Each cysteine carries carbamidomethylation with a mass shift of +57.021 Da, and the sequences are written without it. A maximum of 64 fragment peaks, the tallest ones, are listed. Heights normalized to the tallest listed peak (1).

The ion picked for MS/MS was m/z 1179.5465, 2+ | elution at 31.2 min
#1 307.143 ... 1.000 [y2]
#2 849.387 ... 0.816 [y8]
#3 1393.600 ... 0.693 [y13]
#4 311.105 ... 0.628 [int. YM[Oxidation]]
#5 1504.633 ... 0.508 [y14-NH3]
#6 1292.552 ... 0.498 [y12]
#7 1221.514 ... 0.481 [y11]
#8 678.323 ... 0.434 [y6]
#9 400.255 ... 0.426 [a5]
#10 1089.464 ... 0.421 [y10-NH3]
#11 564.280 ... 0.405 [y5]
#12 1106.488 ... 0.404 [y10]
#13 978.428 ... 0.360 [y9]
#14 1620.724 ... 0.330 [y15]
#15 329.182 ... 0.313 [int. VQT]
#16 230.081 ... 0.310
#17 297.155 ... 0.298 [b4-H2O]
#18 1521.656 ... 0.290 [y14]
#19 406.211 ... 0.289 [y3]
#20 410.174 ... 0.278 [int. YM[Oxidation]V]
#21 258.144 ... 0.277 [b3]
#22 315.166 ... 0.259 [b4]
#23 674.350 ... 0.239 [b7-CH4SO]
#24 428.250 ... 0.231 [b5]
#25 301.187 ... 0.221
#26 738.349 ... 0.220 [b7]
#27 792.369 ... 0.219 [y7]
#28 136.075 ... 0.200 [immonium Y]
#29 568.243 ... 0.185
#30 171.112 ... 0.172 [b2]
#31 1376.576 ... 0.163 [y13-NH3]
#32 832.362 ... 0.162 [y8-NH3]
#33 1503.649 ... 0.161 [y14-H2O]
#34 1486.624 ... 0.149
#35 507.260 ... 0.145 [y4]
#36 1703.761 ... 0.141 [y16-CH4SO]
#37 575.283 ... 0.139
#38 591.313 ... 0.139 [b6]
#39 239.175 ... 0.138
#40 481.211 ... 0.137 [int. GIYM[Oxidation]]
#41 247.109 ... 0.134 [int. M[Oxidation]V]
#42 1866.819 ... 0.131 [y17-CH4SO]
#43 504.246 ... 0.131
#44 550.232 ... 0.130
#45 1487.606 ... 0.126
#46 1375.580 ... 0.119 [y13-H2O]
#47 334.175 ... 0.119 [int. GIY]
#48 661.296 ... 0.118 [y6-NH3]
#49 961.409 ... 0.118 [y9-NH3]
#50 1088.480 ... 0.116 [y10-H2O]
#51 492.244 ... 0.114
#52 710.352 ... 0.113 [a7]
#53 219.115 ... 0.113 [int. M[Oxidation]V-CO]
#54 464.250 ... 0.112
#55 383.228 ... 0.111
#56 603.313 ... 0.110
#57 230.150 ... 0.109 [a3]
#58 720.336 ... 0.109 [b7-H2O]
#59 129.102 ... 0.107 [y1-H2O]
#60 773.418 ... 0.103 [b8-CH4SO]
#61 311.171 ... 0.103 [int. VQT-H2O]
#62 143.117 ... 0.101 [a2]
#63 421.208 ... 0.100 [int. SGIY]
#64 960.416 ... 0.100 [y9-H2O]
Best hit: VASGIYM[Oxidation]VQTADQEGNNGTVCK
Probability correct: 0.90
Modified residues: oxidation on M7; Formula: C96H156N28O37S2; Theoretical neutral mass: 2357.0628 Da; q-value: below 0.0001; Neutral mass: 2357.078 Da

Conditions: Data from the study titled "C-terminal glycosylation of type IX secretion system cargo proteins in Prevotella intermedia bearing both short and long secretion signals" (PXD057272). The material is from Prevotella intermedia ATCC 25611 = DSM 20706. Sample details: strain: ATCC 25611; medium: brain-heart infusion and tryptic soy broth with hemin, vitamin K and cysteine; time: 24 h growth. Protease: trypsin. These spectra were measured on Orbitrap Fusion Lumos.